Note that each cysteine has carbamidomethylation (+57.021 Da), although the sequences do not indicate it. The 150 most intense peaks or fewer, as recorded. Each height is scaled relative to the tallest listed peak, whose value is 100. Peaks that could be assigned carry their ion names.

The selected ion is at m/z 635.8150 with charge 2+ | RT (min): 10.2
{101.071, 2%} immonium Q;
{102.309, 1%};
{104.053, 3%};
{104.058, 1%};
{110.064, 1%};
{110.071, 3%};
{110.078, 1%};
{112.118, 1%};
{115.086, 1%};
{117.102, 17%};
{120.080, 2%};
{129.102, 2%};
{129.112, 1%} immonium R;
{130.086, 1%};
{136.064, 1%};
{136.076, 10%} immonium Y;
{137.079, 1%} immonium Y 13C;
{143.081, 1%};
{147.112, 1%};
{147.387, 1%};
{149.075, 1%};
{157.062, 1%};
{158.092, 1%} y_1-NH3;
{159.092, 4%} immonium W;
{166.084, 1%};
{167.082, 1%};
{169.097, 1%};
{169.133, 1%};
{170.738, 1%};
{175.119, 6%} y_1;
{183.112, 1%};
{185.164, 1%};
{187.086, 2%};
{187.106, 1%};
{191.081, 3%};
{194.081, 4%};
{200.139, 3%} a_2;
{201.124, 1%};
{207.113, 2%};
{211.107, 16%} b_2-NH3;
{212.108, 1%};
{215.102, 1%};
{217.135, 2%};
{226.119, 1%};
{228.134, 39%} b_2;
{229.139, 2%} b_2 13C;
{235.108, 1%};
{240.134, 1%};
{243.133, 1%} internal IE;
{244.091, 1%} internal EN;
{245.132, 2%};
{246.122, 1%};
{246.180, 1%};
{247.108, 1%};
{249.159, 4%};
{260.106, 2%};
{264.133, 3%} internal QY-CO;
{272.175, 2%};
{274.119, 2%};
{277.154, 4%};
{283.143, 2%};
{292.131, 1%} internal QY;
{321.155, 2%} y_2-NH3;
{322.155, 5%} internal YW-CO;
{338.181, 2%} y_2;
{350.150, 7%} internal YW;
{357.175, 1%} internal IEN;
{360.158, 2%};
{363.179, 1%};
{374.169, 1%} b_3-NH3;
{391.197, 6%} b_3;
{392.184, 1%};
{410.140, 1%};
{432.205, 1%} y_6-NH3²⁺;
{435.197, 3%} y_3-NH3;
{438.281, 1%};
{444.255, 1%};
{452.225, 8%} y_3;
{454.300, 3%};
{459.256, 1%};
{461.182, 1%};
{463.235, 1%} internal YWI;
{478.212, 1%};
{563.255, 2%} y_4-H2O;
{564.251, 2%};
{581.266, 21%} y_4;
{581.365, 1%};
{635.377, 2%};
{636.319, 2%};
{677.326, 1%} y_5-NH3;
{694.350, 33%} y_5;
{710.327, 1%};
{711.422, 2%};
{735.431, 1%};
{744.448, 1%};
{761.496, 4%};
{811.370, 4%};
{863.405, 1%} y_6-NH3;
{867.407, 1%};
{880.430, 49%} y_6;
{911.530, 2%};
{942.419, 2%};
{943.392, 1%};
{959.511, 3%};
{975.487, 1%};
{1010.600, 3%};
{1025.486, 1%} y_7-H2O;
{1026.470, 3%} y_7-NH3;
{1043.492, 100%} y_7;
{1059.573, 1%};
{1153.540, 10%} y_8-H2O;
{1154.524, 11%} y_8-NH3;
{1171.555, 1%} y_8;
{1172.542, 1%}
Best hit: VQYWIENYR (0.99)
Modifications: none
Chemical formula: C60H83N15O16
Calculated mass: 1269.6142 Da
Bonds covered: 8 of 8
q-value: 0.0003
Neutral mass: 1269.615 Da
Stretches of unproven order: none

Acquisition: Experimental condition: material: cells. Digestion enzyme: trypsin. Run on Orbitrap Fusion Lumos.